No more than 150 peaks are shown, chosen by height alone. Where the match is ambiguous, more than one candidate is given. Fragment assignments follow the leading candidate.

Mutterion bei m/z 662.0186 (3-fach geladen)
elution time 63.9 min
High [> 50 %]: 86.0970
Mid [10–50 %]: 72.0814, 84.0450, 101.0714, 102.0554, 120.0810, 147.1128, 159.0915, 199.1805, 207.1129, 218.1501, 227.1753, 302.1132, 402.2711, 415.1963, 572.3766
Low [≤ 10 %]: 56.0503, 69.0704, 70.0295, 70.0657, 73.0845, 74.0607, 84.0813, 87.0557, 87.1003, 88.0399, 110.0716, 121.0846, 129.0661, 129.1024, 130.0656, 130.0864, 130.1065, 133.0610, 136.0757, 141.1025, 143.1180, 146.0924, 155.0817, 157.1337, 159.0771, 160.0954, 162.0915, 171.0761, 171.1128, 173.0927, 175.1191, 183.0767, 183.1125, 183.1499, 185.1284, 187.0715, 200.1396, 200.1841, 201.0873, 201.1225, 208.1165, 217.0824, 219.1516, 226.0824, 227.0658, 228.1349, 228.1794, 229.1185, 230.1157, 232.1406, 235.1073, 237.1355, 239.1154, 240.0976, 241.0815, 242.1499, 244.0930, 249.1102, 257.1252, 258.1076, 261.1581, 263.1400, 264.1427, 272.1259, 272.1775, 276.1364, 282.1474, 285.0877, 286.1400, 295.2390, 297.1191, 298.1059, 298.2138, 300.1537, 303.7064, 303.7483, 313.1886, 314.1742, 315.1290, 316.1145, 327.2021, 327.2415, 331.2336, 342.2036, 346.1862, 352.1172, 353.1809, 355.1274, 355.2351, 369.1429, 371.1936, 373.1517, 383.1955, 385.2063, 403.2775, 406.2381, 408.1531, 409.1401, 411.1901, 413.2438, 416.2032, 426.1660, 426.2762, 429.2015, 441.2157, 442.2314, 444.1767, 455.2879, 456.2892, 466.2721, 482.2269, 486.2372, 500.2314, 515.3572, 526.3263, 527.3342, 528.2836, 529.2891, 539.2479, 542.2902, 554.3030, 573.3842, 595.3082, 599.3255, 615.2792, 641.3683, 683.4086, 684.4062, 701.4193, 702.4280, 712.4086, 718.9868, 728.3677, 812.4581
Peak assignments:
ion	m/z
y(1)	147.11
y(1)++	74.06
y(2)	218.15
y(3)	331.23
y(4)	402.27
y(5)	515.36
y(6)	572.38
y(7)	701.42
b(2)	227.18
b(4)	528.28
b(5)	641.37
b(6)	712.41
y(1)-H2O	129.10
y(1)-NH3	130.09
y(2)-H2O	200.14
y(2)-NH3	201.12
y(7)-H2O	683.41
y(8)-NH3	812.46
y(8)-H2O++	406.24
a(2)	199.18
a(6)	684.41
internal GL-CO	143.12
internal LA-CO	157.13
internal AD-CO	159.08
internal GL	171.11
internal AE-CO	173.09
internal AE-H2O	183.08
internal LA	185.13
internal AD	187.07
internal AE	201.09
internal DL	229.12
internal QE-CO	230.12
internal QE-H2O	240.10
internal GLA	242.15
internal DQ	244.09
internal QQ	257.13
internal QE	258.11
internal AEA	272.13
internal EAD-H2O	298.11
internal LAL	298.21
internal DLA	300.15
internal WD	302.11
internal ADQ	315.13
internal EAD	316.11
internal GLAL	355.24
internal EGLA	371.19
internal LAEA	385.21
internal LWD	415.20
internal DLAE	429.20
internal WDLA	486.24
imm E-H2O	84.05
imm K-NH3	84.08
imm L/I	86.10
imm D	88.04
imm Q	101.07
imm E	102.06
imm W	159.09
imm L/I 13C	87.10
y(1)-H2O 13C	130.11
imm W 13C	160.10
a(2) 13C	200.18
y(2) 13C	219.15
b(2) 13C	228.18
y(4) 13C	403.28
internal LWD 13C	416.20
b(4) 13C	529.29
y(6) 13C	573.38
y(7) 13C	702.43
Peptide candidates:
#1 ILWDLAEADQQEGLALAK (confidence 0.99)
Molecular formula: C89H142N22O29; Mass error: +1.3 ppm; Intensity explained: 71%; Protein's organism: Fructobacillus tropaeoli; Order not shown by the fragments: W3-D4, E7-Q11

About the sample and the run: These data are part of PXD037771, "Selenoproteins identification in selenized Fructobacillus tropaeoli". The biological material was derived from Fructobacillus tropaeoli. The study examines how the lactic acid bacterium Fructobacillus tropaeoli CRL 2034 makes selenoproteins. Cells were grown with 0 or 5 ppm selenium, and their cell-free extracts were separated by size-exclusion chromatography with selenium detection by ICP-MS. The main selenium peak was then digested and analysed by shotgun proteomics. Sample conditions: strain: CRL 2034; material: cell-free extract; medium: MRSf; time: 24 h growth; extract: size-exclusion chromatography selenium peak fraction, trypsin digest. Proteolytic enzyme: trypsin. MS2 spectra: HCD, acquired on Q Exactive HF.